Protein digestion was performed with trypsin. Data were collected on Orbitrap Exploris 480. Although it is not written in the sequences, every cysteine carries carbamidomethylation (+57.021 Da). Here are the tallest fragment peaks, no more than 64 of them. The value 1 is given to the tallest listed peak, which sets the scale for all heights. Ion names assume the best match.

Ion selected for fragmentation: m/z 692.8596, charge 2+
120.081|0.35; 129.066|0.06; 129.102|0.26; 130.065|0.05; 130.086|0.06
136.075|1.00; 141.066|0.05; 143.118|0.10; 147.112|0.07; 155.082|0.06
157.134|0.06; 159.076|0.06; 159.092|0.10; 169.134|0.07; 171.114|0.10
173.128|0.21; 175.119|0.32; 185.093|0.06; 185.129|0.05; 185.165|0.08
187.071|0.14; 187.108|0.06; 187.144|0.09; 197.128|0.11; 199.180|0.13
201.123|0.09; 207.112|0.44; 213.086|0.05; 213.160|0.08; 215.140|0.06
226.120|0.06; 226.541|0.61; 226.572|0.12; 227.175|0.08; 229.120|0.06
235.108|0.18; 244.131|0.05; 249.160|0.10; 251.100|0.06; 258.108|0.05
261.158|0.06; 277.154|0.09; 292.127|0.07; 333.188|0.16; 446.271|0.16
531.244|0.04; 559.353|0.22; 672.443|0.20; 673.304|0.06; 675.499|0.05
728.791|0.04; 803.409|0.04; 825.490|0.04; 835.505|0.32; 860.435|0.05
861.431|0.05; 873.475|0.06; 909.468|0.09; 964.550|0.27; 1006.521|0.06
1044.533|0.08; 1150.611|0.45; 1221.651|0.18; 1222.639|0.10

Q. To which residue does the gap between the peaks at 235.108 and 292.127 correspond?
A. That is a gap of 57.019, so it matches glycine (G) (residue mass 57.021).

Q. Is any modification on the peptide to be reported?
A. No modifications to list.

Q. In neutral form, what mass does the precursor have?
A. First m/z − 1.00728, then × 2: 1383.705 Da.

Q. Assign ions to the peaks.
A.
| m/z | ion |
|---|---|
| 129.066 | internal AG |
| 136.075 | imm(Y) |
| 141.066 | internal SA-18 |
| 159.076 | internal SA |
| 173.128 | internal LS-28 |
| 175.119 | y1 |
| 187.071 | internal GE |
| 199.180 | internal LI-28 |
| 201.123 | internal LS |
| 207.112 | a2 |
| 227.175 | internal LI |
| 235.108 | b2 |
| 249.160 | internal YL-28 |
| 258.108 | internal AGE |
| 277.154 | internal YL |
| 292.127 | b3 |
| 333.188 | y3 |
| 446.271 | y4 |
| 559.353 | y5 |
| 672.443 | y6 |
| 835.505 | y7 |
| 964.550 | y8 |
| 1150.611 | y10 |
| 1221.651 | y11 |

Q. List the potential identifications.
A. YAGEEYLILSAR
Posterior probability: 99%

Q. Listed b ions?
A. b2 and b3.

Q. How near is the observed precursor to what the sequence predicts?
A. The calculated m/z equals 692.8590; accordingly, the error equals +0.9 ppm.

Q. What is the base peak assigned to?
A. The peak at m/z 136.075 is imm(Y): the immonium ion of tyrosine.